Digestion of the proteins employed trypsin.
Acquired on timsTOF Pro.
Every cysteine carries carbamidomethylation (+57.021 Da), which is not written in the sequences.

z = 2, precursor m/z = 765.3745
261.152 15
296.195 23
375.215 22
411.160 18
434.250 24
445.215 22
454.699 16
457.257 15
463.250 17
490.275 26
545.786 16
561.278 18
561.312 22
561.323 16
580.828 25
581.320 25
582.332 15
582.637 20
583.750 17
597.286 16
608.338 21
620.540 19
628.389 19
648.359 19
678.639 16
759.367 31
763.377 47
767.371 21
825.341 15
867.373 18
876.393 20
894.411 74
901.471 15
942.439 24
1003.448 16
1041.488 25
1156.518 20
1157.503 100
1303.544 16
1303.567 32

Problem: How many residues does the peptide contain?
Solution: Number of residues: 13.

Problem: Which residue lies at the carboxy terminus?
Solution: Residue: lysine (K).

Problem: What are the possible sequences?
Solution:
#1 ILFDFMDSVSDLK - firm, 99%

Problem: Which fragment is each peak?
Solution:
| m/z | ion |
|---|---|
| 375.215 | y3 |
| 561.323 | y5 |
| 648.359 | y6 |
| 763.377 | y7 |
| 894.411 | y8 |
| 1041.488 | y9 |
| 1156.518 | y10 |
| 1303.567 | y11 |
| 767.371 | b6 |
| 876.393 | y8-H2O |

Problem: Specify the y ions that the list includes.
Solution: y3, y5, y6, y7, y8, y9, y10 and y11.

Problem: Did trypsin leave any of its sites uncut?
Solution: None.

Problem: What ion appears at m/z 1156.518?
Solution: The signal at m/z 1156.518 corresponds to y10, namely the last 10 residues (DFMDSVSDLK), charge 1+.

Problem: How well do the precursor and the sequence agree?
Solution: The mass error is -9.1 ppm, as the calculated m/z is 765.3814.